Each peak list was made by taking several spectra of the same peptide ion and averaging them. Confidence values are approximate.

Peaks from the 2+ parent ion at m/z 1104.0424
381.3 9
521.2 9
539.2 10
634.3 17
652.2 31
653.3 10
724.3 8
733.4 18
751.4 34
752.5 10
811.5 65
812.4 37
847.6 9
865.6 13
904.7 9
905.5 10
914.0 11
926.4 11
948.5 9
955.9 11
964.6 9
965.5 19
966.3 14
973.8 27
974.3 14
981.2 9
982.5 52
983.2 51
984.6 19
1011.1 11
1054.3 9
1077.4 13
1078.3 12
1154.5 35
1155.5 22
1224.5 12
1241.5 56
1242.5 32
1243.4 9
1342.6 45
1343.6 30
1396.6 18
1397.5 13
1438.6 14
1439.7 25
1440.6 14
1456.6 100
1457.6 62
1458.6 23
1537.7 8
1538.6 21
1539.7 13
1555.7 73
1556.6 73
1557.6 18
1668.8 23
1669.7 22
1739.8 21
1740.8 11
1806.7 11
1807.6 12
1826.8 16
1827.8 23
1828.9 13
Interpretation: WGHSAIVNTSGNGDC[+57.0215]HIILR
P(correct): 0.99
Could also be: none in contention
PTMs: carbamidomethylation on C15 | Theoretical neutral mass: 2206.0702 Da | Protein match: Phospho-2-dehydro-3-deoxyheptonate aldolase, Phe-sensitive (aroG, P0AB91) | Location: 215-234
Ions assigned: {"b5-H2O": 521.2, "b5": 539.2, "y5-NH3 or b6-H2O": 634.3, "b6": 652.2, "b6 isotope": 653.3, "b7-H2O": 733.4, "b7": 751.4, "b7 isotope": 752.5, "y6": 811.5, "y6 isotope": 812.4, "y17^2+": 914.0, "y7": 926.4, "b9-H2O": 948.5, "y8-H2O": 965.5, "y18^2+": 982.5, "y19^2+": 1011.1, "y10": 1154.5, "y10 isotope": 1155.5, "b12": 1224.5, "y11": 1241.5, "y11 isotope": 1242.5, "y12": 1342.6, "y12 isotope": 1343.6, "b14": 1396.6, "b14 isotope": 1397.5, "y13-H2O": 1438.6, "y13-NH3": 1439.7, "y13-NH3 isotope": 1440.6, "y13": 1456.6, "y13 isotope": 1457.6, "y14-H2O": 1537.7, "b15-H2O": 1538.6, "b15-H2O isotope": 1539.7, "y14": 1555.7, "y15": 1668.8, "y15 isotope": 1669.7, "y16": 1739.8, "y16 isotope": 1740.8, "b17": 1806.7, "b17 isotope": 1807.6, "y17": 1826.8}

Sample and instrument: The analysed material came from Escherichia coli. The method of fragmentation was CID. Fragments were measured at unit resolution, so match them within 0.5 m/z.